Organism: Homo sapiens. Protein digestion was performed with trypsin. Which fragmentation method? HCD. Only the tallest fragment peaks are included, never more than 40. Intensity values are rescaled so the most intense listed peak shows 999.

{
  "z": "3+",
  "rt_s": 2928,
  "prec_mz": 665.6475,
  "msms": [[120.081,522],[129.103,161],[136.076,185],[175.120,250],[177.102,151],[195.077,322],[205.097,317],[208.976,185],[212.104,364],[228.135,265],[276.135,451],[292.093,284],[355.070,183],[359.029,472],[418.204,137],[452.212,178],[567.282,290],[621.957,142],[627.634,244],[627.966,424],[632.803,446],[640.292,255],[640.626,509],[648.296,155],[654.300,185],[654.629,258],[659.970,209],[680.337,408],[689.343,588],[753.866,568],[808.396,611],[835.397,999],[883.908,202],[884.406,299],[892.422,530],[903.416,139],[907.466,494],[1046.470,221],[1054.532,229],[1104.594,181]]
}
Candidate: NPNYEIMHMIEEYRR
Confidence in the match: very strong
Modified residues: none; Monoisotopic mass: 1993.9139 Da; Precursor error: +3.4 ppm; Matched intensity: 49%; Cleavages seen: 8 of 14; Source protein: Kinesin-like protein KIF2B (KIF2B, Q8N4N8); Protein's organism: Homo sapiens; Precursor neutral mass: 1993.921 Da; Stretches of unproven order: H8-R14
What each peak is: 136.076 is Imm-Y | 175.120 is y1+ | 195.077 is b2-NH3+ | 212.104 is b2+ | 567.282 is y8++ | 627.634 is y14+++ | 627.966 is y14+++ 13C | 632.803 is y9++ | 659.970 is prec-NH3+++ | 680.337 is y10-H2O++ | 689.343 is y10++ | 753.866 is y11++ | 835.397 is y12++ | 883.908 is y13-NH3++ | 884.406 is y13-NH3++ 13C | 892.422 is y13++